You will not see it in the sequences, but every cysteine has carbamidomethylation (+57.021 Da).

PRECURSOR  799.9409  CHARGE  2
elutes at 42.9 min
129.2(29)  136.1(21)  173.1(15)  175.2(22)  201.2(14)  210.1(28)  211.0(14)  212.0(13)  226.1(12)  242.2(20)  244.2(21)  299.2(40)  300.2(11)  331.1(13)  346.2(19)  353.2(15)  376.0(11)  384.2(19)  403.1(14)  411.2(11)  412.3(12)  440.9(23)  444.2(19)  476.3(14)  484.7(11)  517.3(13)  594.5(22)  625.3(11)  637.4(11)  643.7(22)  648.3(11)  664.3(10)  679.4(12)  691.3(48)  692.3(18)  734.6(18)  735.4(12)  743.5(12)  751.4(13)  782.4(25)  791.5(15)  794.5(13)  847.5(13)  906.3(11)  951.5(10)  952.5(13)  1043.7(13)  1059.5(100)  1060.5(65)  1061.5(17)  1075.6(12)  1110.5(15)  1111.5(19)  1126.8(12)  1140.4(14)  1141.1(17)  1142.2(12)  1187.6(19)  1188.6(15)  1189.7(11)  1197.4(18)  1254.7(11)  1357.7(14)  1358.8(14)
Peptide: LQGLKPNSLYYFR (0.98)
Chemical formula: C76H115N19O19
Calculated mass: 1597.8617 Da
Error: +3.5 ppm
Cleavages seen: 8 of 12
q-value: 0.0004
From protein: Receptor-type tyrosine-protein phosphatase delta (PTPRD, P23468)
Protein positions: 572-584
Species: Homo sapiens
Order taken from the database: L1-Q2, S8-L9, Y10-F12
Identified fragments:
* 1059.5 = y8
* 1060.5 = y8 13C
* 299.2 = b3
* 175.2 = y1
* 594.5 = y9^2
* 136.1 = Y immonium
* 242.2 = b2
* 1187.6 = y9
* 384.2 = a4
* 1188.6 = y9 13C
* 1357.7 = y11
* 1358.8 = y11 13C
* 751.4 = b7
* 679.4 = y11^2
* 412.3 = b4
* 743.5 = y5-H2O or y12^2
* 648.3 = y4
* 637.4 = b6
* 951.5 = b9

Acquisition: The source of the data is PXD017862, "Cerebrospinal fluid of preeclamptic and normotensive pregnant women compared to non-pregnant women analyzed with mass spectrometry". The biological material was derived from Homo sapiens. Experimental condition: material: cerebrospinal fluid. The digest was prepared with trypsin. The instrument was Orbitrap Fusion Lumos. Fragments were measured at unit resolution, so match them within 0.5 m/z.